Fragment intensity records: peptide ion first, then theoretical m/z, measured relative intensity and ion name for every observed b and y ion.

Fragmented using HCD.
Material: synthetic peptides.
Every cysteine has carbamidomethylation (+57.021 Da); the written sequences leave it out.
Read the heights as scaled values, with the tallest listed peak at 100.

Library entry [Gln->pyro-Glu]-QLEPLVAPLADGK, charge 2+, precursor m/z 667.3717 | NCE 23
mz: 204.134 intensity: 3 id: y2
mz: 225.123 intensity: 4 id: b2
mz: 319.161 intensity: 3 id: y3
mz: 354.166 intensity: 4 id: b3
mz: 390.198 intensity: 2 id: y4
mz: 451.219 intensity: 22 id: b4
mz: 490.792 intensity: 100 id: y10^2
mz: 555.314 intensity: 2 id: y11^2
mz: 564.303 intensity: 42 id: b5
mz: 600.335 intensity: 31 id: y6
mz: 663.371 intensity: 25 id: b6
mz: 671.372 intensity: 95 id: y7
mz: 734.408 intensity: 5 id: b7
mz: 770.441 intensity: 37 id: y8
mz: 883.525 intensity: 4 id: y9
mz: 980.578 intensity: 15 id: y10

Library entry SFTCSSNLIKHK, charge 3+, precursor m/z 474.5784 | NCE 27
mz: 147.113 intensity: 4 id: y1
mz: 235.108 intensity: 21 id: b2
mz: 284.172 intensity: 9 id: y2
mz: 336.155 intensity: 3 id: b3
mz: 412.267 intensity: 7 id: y3
mz: 420.259 intensity: 1 id: y7^2
mz: 463.775 intensity: 10 id: y8^2
mz: 525.351 intensity: 5 id: y4
mz: 543.790 intensity: 28 id: y9^2
mz: 594.314 intensity: 100 id: y10^2
mz: 638.311 intensity: 2 id: b11^2
mz: 638.435 intensity: 1 id: y5
mz: 667.848 intensity: 3 id: y11^2
mz: 752.478 intensity: 1 id: y6
mz: 839.510 intensity: 2 id: y7
mz: 926.542 intensity: 7 id: y8

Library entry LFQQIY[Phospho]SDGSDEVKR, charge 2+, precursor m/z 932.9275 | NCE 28
mz: 175.119 intensity: 21 id: y1
mz: 261.160 intensity: 7 id: b2
mz: 389.218 intensity: 30 id: b3
mz: 517.277 intensity: 40 id: b4
mz: 531.325 intensity: 18 id: y4
mz: 630.361 intensity: 19 id: b5
mz: 646.352 intensity: 5 id: y5
mz: 674.793 intensity: 7 id: y11^2
mz: 790.405 intensity: 46 id: y7
mz: 802.851 intensity: 16 id: y13^2
mz: 873.391 intensity: 16 id: b6
mz: 876.385 intensity: 26 id: y14^2
mz: 905.432 intensity: 20 id: y8
mz: 992.464 intensity: 65 id: y9
mz: 1235.494 intensity: 100 id: y10
mz: 1348.578 intensity: 51 id: y11
mz: 1476.637 intensity: 6 id: y12

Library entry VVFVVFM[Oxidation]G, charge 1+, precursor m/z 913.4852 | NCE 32
mz: 199.144 intensity: 24 id: b2
mz: 223.075 intensity: 23 id: y2
mz: 346.213 intensity: 100 id: b3
mz: 370.143 intensity: 26 id: y3
mz: 445.281 intensity: 57 id: b4
mz: 469.212 intensity: 6 id: y4
mz: 544.349 intensity: 10 id: b5
mz: 568.280 intensity: 1 id: y5
mz: 691.418 intensity: 3 id: b6

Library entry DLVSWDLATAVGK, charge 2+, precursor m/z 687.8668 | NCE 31
mz: 147.113 intensity: 3 id: y1
mz: 204.134 intensity: 22 id: y2
mz: 229.118 intensity: 100 id: b2
mz: 303.203 intensity: 10 id: y3
mz: 328.187 intensity: 20 id: b3
mz: 374.240 intensity: 14 id: y4
mz: 415.219 intensity: 6 id: b4
mz: 475.287 intensity: 16 id: y5
mz: 480.761 intensity: 2 id: y9^2
mz: 546.325 intensity: 17 id: y6
mz: 601.298 intensity: 1 id: b5
mz: 659.409 intensity: 17 id: y7
mz: 774.436 intensity: 36 id: y8
mz: 960.515 intensity: 29 id: y9
mz: 1047.547 intensity: 82 id: y10
mz: 1146.615 intensity: 17 id: y11

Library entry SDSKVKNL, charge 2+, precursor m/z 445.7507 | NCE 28
mz: 132.102 intensity: 44 id: y1
mz: 203.066 intensity: 60 id: b2
mz: 246.145 intensity: 22 id: y2
mz: 290.098 intensity: 5 id: b3
mz: 301.205 intensity: 5 id: y5^2
mz: 344.721 intensity: 100 id: y6^2
mz: 374.240 intensity: 21 id: y3
mz: 380.203 intensity: 36 id: b7^2
mz: 402.235 intensity: 19 id: y7^2
mz: 418.193 intensity: 10 id: b4
mz: 473.308 intensity: 32 id: y4
mz: 517.262 intensity: 36 id: b5
mz: 601.403 intensity: 19 id: y5
mz: 645.357 intensity: 20 id: b6
mz: 688.435 intensity: 59 id: y6
mz: 759.400 intensity: 12 id: b7
mz: 803.462 intensity: 10 id: y7